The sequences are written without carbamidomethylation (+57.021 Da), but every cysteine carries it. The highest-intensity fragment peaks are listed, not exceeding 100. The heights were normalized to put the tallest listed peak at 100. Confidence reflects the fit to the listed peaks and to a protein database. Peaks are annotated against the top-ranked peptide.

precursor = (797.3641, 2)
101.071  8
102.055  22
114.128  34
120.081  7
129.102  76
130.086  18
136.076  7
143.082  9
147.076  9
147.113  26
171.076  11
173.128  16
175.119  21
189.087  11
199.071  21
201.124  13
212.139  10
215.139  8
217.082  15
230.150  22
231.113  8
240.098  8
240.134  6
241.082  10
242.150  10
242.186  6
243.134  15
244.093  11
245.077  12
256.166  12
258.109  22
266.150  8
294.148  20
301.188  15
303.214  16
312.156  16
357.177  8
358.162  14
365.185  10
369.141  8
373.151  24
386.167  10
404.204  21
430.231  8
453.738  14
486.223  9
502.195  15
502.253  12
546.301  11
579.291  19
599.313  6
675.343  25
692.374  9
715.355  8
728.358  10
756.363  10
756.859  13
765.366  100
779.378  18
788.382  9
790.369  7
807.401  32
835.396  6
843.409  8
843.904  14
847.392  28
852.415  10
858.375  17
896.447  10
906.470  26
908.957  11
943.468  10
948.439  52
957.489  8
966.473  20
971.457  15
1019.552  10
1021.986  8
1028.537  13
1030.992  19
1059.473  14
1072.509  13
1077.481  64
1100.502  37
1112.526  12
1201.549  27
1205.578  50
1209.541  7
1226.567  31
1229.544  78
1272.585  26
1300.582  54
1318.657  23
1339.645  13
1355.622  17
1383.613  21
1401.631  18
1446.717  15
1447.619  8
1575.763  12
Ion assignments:
102.055,imm E
120.081,imm F
129.102,y1-H2O
130.086,y1-NH3
147.113,y1
230.150,y2-CH4SO
231.113,a2
294.148,y2
301.188,y3-CH4SO
365.185,y3
373.151,b3
430.231,y4-CH4SO
502.195,b4
502.253,y8-H2O 2+
765.366,precursor-CH4SO 2+
858.375,b7
943.468,a8
957.489,y8-CH4SO
971.457,b8
1028.537,y9-CH4SO
1072.509,a9
1100.502,b9
1201.549,a10
1229.544,b10
1272.585,a11
1300.582,b11
1383.613,b12-CH4SO
1447.619,b12
Candidates: {"(pyro)-EFNEAERLEEAM(ox)K": "confident"}
Elemental formula: C67H104N18O25S | Calculated monoisotopic mass: 1592.7141 Da | Error: -0.3 ppm | Share of listed intensity explained: 39% | Backbone bonds with an ion: 8 of 12

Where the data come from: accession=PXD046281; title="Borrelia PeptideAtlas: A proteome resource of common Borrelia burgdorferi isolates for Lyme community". Species: Borreliella burgdorferi. The sample: run type: fraction series; strain: B31-5A4; extract: total proteome, high pH reversed-phase fractionation; fraction: fraction 8.